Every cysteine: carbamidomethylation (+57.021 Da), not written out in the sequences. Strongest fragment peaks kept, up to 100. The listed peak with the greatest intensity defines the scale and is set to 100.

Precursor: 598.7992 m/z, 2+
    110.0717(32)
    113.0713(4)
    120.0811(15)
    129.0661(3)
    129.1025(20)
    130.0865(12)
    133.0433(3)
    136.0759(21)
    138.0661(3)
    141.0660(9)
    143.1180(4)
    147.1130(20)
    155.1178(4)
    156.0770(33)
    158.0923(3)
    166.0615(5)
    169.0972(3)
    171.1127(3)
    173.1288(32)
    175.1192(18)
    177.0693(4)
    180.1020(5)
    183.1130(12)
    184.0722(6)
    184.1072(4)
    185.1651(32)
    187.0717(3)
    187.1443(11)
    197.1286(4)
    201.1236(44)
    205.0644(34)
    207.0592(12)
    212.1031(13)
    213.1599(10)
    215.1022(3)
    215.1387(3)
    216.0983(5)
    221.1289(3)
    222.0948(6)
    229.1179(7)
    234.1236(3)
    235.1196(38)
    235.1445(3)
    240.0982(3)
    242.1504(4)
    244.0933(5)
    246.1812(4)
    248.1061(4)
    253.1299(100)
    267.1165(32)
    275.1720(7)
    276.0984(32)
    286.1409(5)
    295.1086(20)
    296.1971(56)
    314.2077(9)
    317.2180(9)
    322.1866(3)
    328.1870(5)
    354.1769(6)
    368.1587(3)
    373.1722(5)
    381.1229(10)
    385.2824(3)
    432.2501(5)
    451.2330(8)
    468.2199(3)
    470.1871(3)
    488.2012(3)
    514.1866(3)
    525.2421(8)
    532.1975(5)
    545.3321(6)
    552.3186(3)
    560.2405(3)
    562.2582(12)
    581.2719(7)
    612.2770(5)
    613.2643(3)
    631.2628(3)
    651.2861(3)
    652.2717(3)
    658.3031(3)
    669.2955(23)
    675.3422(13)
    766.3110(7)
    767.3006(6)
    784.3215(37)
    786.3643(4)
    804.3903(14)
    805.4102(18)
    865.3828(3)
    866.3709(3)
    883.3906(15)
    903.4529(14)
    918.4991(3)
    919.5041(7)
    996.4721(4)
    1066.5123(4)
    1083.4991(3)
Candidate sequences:
1. LSLVDGSGNTPH [0.99]
Mods: none; Theoretical neutral mass: 1195.5833 Da; Observed mass: 1195.584 Da
Assignments: 110.0717: Imm-H | 138.0661: y1-H2O | 156.0770: y1 | 173.1288: a2 | 183.1130: b2-H2O | 185.1651: int(LV-CO) | 201.1236: b2 | 213.1599: int(LV) | 215.1022: int(VD) | 216.0983: int(NT) | 235.1196: y2-H2O | 253.1299: y2 | 296.1971: b3-H2O | 314.2077: b3 | 328.1870: int(LVD) | 354.1769: y3 | 468.2199: y4 | 525.2421: y5 | 612.2770: y6 | 651.2861: y7-H2O | 652.2717: y7-NH3 | 669.2955: y7 | 766.3110: y8-H2O | 767.3006: y8-NH3 | 784.3215: y8 | 865.3828: y9-H2O | 866.3709: y9-NH3 | 883.3906: y9 | 996.4721: y10 | 1083.4991: y11

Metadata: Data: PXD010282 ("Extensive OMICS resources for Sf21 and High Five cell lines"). Species listed for the study: Spodoptera frugiperda and Trichoplusia ni. Proteins were proteolysed with trypsin. These are deconvoluted peaks, so an ion of higher charge, the precursor included, can appear at its 1+ m/z.